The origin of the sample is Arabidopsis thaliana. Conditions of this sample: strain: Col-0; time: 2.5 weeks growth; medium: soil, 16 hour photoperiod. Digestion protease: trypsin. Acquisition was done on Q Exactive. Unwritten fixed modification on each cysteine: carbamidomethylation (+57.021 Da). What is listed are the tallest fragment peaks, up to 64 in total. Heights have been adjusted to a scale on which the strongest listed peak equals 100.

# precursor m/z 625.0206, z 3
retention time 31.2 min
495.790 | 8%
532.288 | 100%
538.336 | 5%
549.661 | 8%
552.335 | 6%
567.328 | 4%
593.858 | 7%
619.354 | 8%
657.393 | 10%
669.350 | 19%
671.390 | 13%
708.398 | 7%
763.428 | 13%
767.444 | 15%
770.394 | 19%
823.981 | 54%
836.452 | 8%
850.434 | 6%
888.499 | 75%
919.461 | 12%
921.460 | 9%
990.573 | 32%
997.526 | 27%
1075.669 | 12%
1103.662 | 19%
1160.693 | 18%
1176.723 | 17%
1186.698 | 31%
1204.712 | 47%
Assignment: PELARPVIGGLTHPYPR, 99%
PTMs: none; Chemical formula: C86H137N25O22; Mass error: +1.6 ppm; Matched intensity: 83%; Cleavages seen: 9 of 16; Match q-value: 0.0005; Neutral mass: 1872.040 Da; Termini: one end was not made by the enzyme
Matched peaks: b(10) 2+ 495.790, y(4) 532.288, y(15) 3+ 549.661, b(11) 2+ 552.335, b(5) 567.328, b(12)-H2O 2+ 593.858, precursor-NH3 3+ 619.354, y(5) 669.350, b(13) 2+ 671.390, y(14) 2+ 767.444, y(6) 770.394, y(15) 2+ 823.981, y(16) 2+ 888.499, b(10) 990.573, y(9) 997.526, a(11) 1075.669, b(11) 1103.662, b(12)-H2O 1186.698, b(12) 1204.712